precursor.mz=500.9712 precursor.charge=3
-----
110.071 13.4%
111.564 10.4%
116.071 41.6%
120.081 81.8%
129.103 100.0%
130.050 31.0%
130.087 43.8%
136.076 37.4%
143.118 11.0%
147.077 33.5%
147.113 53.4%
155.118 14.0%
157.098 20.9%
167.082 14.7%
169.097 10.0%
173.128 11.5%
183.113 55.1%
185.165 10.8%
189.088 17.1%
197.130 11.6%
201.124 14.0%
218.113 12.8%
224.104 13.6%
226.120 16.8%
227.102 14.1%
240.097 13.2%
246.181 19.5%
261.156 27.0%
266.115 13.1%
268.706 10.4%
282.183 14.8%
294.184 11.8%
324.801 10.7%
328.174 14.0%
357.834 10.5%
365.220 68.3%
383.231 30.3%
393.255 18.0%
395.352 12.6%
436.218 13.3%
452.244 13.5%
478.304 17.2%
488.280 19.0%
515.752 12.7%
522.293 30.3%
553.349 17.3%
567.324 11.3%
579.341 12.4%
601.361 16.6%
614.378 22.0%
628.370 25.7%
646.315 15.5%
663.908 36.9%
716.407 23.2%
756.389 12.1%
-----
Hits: {"VRVFVDGNRIVVK": 0.90}
Molecular formula: C68H117N21O17
Error: -1.2 ppm
Explained intensity: 33%
From protein: Protease inhibitor (At2g38870, Q9ZV18)
Measured neutral mass: 1499.892 Da
Order taken from the database: V1-D6, G7-R9
Peak labels: y(1)-H2O = 129.103, immonium F = 120.081, y(1) = 147.113, y(1)-NH3 = 130.087, b(9)^2+ = 522.293, b(11)^2+ = 628.370, b(6) = 716.407, y(2) = 246.181, y(7)^2+ = 393.255, int. GNR = 328.174, y(3)^2+ = 173.128

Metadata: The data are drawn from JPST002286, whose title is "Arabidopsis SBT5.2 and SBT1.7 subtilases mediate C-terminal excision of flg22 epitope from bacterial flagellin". The sample: organism: Arabidopsis thaliana; strain: Columbia; material: submerged culture medium; genotype: wild type; medium: B5 liquid medium with 1% sucrose; extract: Lys-C/trypsin digest. enzyme=trypsin. MS instrument: Q Exactive | fragmentation: HCD.